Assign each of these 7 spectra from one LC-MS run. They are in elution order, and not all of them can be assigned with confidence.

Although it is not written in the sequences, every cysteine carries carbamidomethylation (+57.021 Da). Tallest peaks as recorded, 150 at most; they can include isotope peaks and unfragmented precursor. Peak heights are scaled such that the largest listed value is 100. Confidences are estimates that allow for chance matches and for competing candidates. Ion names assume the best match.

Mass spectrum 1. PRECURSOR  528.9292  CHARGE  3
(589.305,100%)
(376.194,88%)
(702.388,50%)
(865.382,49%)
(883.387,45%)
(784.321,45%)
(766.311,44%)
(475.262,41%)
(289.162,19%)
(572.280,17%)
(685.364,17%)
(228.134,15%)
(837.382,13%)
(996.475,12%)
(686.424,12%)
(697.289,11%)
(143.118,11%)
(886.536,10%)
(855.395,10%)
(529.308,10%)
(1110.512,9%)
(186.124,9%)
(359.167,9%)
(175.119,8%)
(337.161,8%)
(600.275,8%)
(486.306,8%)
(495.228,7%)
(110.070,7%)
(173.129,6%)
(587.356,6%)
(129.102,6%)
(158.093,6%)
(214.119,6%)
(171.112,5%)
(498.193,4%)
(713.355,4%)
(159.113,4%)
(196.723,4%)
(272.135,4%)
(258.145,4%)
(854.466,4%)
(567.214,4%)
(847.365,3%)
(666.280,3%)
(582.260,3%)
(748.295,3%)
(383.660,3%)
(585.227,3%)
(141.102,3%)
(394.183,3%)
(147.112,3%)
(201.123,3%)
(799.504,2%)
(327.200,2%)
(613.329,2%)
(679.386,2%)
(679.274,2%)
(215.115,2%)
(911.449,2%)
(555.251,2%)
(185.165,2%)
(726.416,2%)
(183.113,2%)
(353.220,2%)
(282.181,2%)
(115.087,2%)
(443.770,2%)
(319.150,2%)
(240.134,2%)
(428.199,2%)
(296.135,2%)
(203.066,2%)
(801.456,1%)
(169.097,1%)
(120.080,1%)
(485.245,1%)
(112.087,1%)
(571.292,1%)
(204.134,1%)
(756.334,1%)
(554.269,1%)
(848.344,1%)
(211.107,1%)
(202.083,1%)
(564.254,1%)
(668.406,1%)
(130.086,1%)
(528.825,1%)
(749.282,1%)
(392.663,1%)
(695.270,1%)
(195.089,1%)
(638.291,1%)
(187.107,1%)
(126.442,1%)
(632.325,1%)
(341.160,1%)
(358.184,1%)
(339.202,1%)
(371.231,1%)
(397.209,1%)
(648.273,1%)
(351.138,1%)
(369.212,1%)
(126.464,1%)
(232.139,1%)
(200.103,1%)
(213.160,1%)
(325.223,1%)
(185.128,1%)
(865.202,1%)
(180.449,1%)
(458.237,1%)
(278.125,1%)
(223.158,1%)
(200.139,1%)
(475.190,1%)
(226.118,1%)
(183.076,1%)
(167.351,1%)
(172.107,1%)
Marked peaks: 175.12 [y1] | 232.14 [y2] | 289.16 [y3] | 376.19 [y4] | 475.26 [y5] | 589.31 [y6] | 702.39 [y7] | 801.46 [y8] | 200.10 [b2] | 337.16 [b3] | 394.18 [b4] | 495.23 [b5] | 582.26 [b6] | 697.29 [b7] | 784.32 [b8] | 392.66 [b8(2+)] | 883.39 [b9] | 996.48 [b10] | 1110.51 [b11] | 158.09 [y1-NH3] | 215.12 [y2-NH3] | 272.14 [y3-NH3] | 358.18 [y4-H2O] | 359.17 [y4-NH3] | 458.24 [y5-NH3] | 571.29 [y6-H2O] | 572.28 [y6-NH3] | 685.36 [y7-NH3] | 183.08 [b2-NH3] | 319.15 [b3-H2O] | 564.25 [b6-H2O] | 679.27 [b7-H2O] | 766.31 [b8-H2O] | 383.66 [b8-H2O(2+)] | 865.38 [b9-H2O] | 172.11 [a2] | 554.27 [a6] | 855.40 [a9] | 159.11 [internal-SV-CO] | 169.10 [internal-SV-H2O] | 185.17 [internal-VL-CO] | 186.12 [internal-NV-CO] | 187.11 [internal-SV] | 195.09 [internal-HG] | 200.14 [internal-LN-CO] | 202.08 [internal-SGG] | 203.07 [internal-SD] | 213.16 [internal-VL] | 214.12 [internal-NV] | 228.13 [internal-LN] | 278.13 [internal-HGT-H2O] | 296.14 [internal-HGT] | 327.20 [internal-VLN] | 110.07 [imm. H] | 112.09 [imm. R-NH3]
Peptide candidates: {"AQHGTSDSVLNVSGGR": "99%"}

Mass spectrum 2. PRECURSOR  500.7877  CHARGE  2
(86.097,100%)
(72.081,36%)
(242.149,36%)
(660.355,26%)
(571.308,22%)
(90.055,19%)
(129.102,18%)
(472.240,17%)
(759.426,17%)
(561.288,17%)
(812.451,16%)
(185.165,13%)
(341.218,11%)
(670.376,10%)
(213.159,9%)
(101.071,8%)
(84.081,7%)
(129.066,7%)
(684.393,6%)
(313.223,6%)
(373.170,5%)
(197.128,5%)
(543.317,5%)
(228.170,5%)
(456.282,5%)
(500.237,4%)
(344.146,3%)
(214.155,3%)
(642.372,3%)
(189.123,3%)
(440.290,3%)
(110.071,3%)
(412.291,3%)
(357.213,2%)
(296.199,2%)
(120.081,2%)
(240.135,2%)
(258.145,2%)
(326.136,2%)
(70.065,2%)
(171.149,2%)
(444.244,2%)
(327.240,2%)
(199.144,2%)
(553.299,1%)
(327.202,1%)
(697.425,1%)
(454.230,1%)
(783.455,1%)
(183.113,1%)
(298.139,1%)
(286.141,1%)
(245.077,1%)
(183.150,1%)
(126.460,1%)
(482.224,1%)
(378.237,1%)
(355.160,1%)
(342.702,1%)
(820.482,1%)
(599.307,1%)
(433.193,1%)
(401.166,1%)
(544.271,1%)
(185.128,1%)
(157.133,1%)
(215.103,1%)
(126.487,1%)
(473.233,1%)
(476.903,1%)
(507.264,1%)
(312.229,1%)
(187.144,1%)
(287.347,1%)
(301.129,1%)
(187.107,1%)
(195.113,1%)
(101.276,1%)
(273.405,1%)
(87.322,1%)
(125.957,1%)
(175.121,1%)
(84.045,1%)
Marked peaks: 90.06 [y1] | 189.12 [y2] | 433.19 [y4] | 561.29 [y5] | 660.36 [y6] | 759.43 [y7] | 129.07 [b2] | 242.15 [b3] | 341.22 [b4] | 440.29 [b5] | 697.43 [b7] | 812.45 [b8] | 286.14 [y3-H2O] | 101.07 [a2] | 214.16 [a3] | 313.22 [a4] | 412.29 [a5] | 157.13 [internal-AI-CO] | 171.15 [internal-VV-CO] | 185.13 [internal-AI] | 185.17 [internal-IV-CO] | 187.11 [internal-DV-CO] | 199.14 [internal-VV] | 213.16 [internal-IV] | 215.10 [internal-DV] | 228.17 [internal-VK] | 240.14 [internal-KE-H2O] | 245.08 [internal-ED] | 258.15 [internal-KE] | 312.23 [internal-IVV] | 326.14 [internal-EDV-H2O] | 327.24 [internal-VVK] | 344.15 [internal-EDV] | 355.16 [internal-KED-H2O] | 357.21 [internal-VKE] | 373.17 [internal-KED] | 456.28 [internal-VVKE] | 472.24 [internal-VKED] | 72.08 [imm. V] | 84.05 [imm. E-H2O] | 84.08 [imm. K-NH3] | 86.10 [imm. L/I]
Peptide candidates: {"GAIVVKEDVA": "99%"}

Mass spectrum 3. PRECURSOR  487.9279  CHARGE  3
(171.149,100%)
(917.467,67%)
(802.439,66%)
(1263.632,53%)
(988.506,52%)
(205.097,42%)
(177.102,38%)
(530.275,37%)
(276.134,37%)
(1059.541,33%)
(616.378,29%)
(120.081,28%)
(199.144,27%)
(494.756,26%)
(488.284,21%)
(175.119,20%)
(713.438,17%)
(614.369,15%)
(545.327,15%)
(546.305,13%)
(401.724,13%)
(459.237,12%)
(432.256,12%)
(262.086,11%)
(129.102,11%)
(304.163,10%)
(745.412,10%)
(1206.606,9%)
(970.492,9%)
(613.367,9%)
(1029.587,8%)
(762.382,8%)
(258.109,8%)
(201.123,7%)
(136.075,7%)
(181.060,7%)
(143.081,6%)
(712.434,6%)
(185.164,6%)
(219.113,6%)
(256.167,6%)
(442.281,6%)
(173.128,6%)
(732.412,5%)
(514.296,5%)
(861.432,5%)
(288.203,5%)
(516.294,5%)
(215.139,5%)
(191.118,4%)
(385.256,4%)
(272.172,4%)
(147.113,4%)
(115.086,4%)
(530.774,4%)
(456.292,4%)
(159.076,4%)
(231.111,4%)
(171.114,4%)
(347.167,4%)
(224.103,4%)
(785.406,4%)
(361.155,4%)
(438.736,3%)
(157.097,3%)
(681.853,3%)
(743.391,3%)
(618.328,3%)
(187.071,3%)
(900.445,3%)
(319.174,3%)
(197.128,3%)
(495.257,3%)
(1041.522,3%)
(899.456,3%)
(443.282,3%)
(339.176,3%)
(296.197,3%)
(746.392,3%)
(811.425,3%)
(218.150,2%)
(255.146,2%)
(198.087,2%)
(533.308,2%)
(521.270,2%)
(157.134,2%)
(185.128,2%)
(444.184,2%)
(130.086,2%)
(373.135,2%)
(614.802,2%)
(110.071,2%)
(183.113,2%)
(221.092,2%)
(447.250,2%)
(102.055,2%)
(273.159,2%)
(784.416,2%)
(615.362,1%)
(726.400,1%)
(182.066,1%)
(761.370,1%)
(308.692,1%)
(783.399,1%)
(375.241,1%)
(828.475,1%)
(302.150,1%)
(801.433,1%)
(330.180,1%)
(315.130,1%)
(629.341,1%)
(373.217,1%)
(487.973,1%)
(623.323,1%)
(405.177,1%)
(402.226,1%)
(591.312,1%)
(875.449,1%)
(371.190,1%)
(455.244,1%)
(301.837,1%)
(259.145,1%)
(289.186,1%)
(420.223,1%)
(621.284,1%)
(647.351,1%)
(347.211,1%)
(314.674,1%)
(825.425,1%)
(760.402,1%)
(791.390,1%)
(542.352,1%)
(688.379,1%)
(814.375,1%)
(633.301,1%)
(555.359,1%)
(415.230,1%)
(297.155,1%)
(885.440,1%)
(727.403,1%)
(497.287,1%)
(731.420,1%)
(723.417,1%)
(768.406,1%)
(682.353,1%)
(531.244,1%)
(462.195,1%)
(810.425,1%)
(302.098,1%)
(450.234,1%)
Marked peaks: 175.12 [y1] | 304.16 [y2] | 432.26 [y3] | 616.38 [y5] | 308.69 [y5(2+)] | 745.41 [y6] | 373.22 [y6(2+)] | 802.44 [y7] | 401.72 [y7(2+)] | 917.47 [y8] | 459.24 [y8(2+)] | 988.51 [y9] | 494.76 [y9(2+)] | 1059.54 [y10] | 530.28 [y10(2+)] | 1206.61 [y11] | 1263.63 [y12] | 681.85 [y13(2+)] | 199.14 [b2] | 256.17 [b3] | 415.23 [y3-NH3] | 785.41 [y7-NH3] | 899.46 [y8-H2O] | 900.45 [y8-NH3] | 450.23 [y8-H2O(2+)] | 970.49 [y9-H2O] | 1041.52 [y10-H2O] | 521.27 [y10-H2O(2+)] | 171.15 [a2] | 115.09 [internal-AA-CO] | 129.10 [internal-VG-CO] | 143.08 [internal-AA] | 157.10 [internal-VG] | 157.13 [internal-AL-CO] | 159.08 [internal-AD-CO] | 177.10 [internal-GF-CO] | 185.13 [internal-AL] | 187.07 [internal-AD] | 191.12 [internal-FA-CO] | 205.10 [internal-GF] | 219.11 [internal-FA] | 258.11 [internal-AAD] | 276.13 [internal-GFA] | 302.10 [internal-DGE] | 315.13 [internal-AADG] | 371.19 [internal-GEAL] | 373.14 [internal-ADGE] | 405.18 [internal-FAAD] | 102.06 [imm. E] | 120.08 [imm. F] | 402.23 [y7(2+) iso1] | 495.26 [y9(2+) iso1] | 530.77 [y10(2+) iso1] | 682.35 [y13(2+) iso1]
Peptide candidates: {"VVGFAADGEALKER": "99%"}

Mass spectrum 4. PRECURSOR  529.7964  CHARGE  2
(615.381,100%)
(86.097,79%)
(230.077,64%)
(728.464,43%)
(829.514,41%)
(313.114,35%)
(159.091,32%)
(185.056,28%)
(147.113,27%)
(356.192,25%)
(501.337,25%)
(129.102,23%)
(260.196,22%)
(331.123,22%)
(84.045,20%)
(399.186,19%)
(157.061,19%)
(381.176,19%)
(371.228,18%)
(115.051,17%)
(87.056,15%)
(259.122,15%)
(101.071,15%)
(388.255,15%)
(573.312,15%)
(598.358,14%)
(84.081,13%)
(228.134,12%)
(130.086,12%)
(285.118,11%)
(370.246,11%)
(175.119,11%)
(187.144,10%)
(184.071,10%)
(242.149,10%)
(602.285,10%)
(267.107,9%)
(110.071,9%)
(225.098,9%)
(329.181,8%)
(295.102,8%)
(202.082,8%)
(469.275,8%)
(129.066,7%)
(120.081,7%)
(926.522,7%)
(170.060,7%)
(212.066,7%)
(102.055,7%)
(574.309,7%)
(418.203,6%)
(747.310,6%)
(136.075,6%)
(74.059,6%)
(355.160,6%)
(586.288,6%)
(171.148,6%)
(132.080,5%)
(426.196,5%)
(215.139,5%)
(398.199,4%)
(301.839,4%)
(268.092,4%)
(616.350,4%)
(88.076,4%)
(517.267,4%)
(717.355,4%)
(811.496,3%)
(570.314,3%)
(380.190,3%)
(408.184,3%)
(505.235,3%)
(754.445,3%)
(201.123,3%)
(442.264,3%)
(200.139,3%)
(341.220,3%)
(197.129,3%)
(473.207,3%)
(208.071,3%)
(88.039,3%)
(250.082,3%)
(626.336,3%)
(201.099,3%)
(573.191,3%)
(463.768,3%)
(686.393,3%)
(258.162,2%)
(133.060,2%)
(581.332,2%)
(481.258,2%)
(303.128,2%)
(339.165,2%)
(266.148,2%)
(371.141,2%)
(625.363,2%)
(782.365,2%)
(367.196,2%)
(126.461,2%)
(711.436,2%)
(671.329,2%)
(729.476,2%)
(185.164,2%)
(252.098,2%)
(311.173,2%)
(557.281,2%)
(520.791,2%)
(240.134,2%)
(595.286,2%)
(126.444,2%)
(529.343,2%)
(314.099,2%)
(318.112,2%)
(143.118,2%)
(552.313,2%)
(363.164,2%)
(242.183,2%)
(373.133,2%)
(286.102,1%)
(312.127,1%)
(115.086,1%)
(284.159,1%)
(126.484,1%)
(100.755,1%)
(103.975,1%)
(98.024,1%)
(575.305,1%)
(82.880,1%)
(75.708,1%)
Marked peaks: 147.11 [y1] | 260.20 [y2] | 388.26 [y3] | 501.34 [y4] | 615.38 [y5] | 728.46 [y6] | 829.51 [y7] | 230.08 [b2] | 331.12 [b3] | 671.33 [b6] | 129.10 [y1-H2O] | 130.09 [y1-NH3] | 242.18 [y2-H2O] | 370.25 [y3-H2O] | 371.23 [y3-NH3] | 598.36 [y5-NH3] | 711.44 [y6-NH3] | 811.50 [y7-H2O] | 926.52 [y8-NH3] | 463.77 [y8-NH3(2+)] | 212.07 [b2-H2O] | 313.11 [b3-H2O] | 314.10 [b3-NH3] | 426.20 [b4-H2O] | 782.37 [b7-NH3] | 88.04 [a1] | 202.08 [a2] | 303.13 [a3] | 520.79 [precursor-H2O(2+)] | 187.14 [internal-TI-CO] | 197.13 [internal-TI-H2O] | 200.14 [internal-IN-CO] | 215.14 [internal-TI] | 228.13 [internal-IN] | 242.15 [internal-LQ] | 311.17 [internal-NTI-H2O] | 329.18 [internal-NTI] | 341.22 [internal-INL] | 356.19 [internal-NLQ] | 442.26 [internal-TINL] | 469.28 [internal-INLQ] | 74.06 [imm. T] | 84.05 [imm. Q-NH3] | 84.08 [imm. K-NH3] | 86.10 [imm. L/I] | 87.06 [imm. N] | 101.07 [imm. Q]
Peptide candidates: {"N[+0.9840]NTINLQLK": "70%", "NN[+0.9840]TINLQLK": "25%"}
Positional isomers that this scan does not fully resolve.

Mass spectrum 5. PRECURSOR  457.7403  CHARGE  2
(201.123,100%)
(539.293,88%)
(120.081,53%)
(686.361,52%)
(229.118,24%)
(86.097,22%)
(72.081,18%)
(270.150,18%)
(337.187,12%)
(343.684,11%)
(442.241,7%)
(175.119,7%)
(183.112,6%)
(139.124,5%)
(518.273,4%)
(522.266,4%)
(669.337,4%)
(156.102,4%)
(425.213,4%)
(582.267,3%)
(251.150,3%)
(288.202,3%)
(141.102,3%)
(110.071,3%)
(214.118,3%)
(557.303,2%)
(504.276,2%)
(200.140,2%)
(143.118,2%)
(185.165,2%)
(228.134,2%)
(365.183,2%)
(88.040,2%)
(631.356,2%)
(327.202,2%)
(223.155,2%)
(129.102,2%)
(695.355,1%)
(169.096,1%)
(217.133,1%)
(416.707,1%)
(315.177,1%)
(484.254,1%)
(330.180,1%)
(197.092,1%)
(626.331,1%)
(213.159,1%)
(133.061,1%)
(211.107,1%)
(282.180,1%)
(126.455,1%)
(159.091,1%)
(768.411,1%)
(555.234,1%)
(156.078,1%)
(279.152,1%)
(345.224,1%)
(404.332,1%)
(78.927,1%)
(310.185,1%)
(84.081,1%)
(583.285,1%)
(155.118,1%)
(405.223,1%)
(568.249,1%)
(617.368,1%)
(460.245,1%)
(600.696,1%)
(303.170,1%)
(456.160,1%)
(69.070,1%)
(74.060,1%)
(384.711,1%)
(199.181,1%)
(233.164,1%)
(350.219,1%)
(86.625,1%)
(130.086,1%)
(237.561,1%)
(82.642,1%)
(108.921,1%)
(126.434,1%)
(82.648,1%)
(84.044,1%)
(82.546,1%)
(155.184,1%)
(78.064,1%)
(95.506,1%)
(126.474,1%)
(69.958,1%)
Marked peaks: 175.12 [y1] | 288.20 [y2] | 345.22 [y3] | 442.24 [y4] | 539.29 [y5] | 270.15 [y5(2+)] | 686.36 [y6] | 343.68 [y6(2+)] | 229.12 [b2] | 425.21 [y4-NH3] | 522.27 [y5-NH3] | 669.34 [y6-NH3] | 211.11 [b2-H2O] | 88.04 [a1] | 201.12 [a2] | 365.18 [internal-PD[-18.0106]GI] | 86.10 [imm. L/I] | 120.08 [imm. F]
Peptide candidates: {"DIFPD[-18.0106]GIR": "85%", "something else": "15%"}

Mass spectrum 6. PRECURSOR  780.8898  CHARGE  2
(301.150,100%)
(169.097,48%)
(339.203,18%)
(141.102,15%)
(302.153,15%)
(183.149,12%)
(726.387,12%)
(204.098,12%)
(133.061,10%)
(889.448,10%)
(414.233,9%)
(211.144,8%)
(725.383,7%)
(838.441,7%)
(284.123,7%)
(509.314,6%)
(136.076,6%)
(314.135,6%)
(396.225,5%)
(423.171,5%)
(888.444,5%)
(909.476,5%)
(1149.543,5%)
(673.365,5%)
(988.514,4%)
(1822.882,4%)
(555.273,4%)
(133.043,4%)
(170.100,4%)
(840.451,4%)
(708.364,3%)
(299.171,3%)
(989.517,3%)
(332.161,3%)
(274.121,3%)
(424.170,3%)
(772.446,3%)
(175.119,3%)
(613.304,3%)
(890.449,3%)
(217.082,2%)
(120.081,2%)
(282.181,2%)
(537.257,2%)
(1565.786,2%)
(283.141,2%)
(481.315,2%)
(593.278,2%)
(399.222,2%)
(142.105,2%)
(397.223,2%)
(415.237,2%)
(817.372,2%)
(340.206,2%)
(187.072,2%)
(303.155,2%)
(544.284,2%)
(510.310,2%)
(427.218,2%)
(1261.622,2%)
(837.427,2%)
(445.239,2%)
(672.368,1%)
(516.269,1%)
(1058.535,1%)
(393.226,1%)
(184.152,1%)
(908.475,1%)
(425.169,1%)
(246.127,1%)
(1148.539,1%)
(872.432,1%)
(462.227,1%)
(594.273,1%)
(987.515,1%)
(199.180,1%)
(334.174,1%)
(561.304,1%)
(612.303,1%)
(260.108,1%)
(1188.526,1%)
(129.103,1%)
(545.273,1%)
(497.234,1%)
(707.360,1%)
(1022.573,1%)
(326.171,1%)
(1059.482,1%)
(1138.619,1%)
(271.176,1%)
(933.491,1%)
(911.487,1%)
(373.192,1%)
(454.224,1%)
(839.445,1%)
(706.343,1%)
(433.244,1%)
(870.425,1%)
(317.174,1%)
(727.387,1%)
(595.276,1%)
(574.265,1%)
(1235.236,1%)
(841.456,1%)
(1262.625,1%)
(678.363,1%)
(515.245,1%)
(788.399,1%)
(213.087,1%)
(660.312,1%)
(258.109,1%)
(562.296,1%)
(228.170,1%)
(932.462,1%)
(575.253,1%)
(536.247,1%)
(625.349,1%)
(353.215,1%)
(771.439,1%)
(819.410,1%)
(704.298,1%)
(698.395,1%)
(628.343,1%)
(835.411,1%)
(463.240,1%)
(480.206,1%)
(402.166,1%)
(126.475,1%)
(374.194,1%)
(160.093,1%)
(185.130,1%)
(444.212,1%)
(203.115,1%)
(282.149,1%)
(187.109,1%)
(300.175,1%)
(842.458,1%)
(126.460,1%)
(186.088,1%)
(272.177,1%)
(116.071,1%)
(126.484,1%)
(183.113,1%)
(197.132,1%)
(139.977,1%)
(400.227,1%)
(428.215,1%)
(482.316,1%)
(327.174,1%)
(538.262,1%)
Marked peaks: 133.06 [y1] | 204.10 [y2] | 301.15 [y3] | 414.23 [y4] | 574.27 [y5] | 217.08 [b2] | 314.14 [b3] | 427.22 [b4] | 555.27 [b5] | 612.30 [b6] | 725.38 [b7] | 888.44 [b8] | 987.52 [b9] | 186.09 [y2-H2O] | 187.07 [y2-NH3] | 283.14 [y3-H2O] | 284.12 [y3-NH3] | 396.23 [y4-H2O] | 932.46 [y8-NH3] | 399.22 [a4] | 141.10 [internal-PA-CO] | 169.10 [internal-PA] | 183.15 [internal-PI-CO] | 211.14 [internal-PI] | 213.09 [internal-DP] | 246.13 [internal-CL-CO] | 260.11 [internal-VC] | 274.12 [internal-CL] | 282.18 [internal-LPA] | 299.17 [internal-IQG] | 326.17 [internal-DPI] | 334.17 [internal-GLY] | 339.20 [internal-PIQ] | 373.19 [internal-VCL] | 423.17 [internal-YVC] | 433.24 [internal-GLYV] | 672.37 [internal-PIQGLY] | 133.04 [imm. C(cam)] | 136.08 [imm. Y] | 142.11 [internal-PA-CO iso1] | 170.10 [internal-PA iso1] | 184.15 [internal-PI-CO iso1] | 300.18 [internal-IQG iso1] | 302.15 [y3 iso1] | 303.16 [y3 iso2] | 327.17 [internal-DPI iso1] | 340.21 [internal-PIQ iso1] | 400.23 [a4 iso1] | 415.24 [y4 iso1]
Peptide candidates: {"TDPIQGLYVCLPAN": "99%"}

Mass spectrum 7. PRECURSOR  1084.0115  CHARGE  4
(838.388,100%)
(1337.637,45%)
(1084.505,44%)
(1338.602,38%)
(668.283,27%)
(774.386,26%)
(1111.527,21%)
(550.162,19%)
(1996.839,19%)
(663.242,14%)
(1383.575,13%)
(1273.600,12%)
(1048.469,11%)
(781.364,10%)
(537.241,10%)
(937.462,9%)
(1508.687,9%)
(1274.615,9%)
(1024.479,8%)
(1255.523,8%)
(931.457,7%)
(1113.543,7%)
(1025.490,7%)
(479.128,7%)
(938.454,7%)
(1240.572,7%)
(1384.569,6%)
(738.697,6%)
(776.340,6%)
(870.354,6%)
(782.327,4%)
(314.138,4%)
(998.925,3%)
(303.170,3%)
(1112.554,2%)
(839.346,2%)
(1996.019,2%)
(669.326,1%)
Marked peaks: 537.24 [y5] | 668.28 [y6] | 781.36 [y7] | 838.39 [y8] | 937.46 [y9] | 1024.48 [y10] | 1111.53 [y11] | 1240.57 [y12] | 1337.64 [y13] | 1508.69 [y15] | 1255.52 [b11] | 1383.58 [b12] | 774.39 [y8-CH4SO] | 1025.49 [y10 iso1] | 1384.57 [b12 iso1]
Peptide candidates: {"N[+0.9840]GDYTPTRYDAQTDAVNIIFQNVVQGNPESSVGLMSM[+15.9949]AGR": "65%", "something else": "35%"}

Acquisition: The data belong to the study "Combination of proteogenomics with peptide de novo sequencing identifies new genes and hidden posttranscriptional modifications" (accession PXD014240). This one is from Sordaria macrospora. Sample details: strain: R19027 (wild type); genotype: wild type; genome: PRJNA391581; material: mycelium; time: 7 days; medium: BMM liquid medium; method: trypsin digestion, pH 8. Enzyme: trypsin.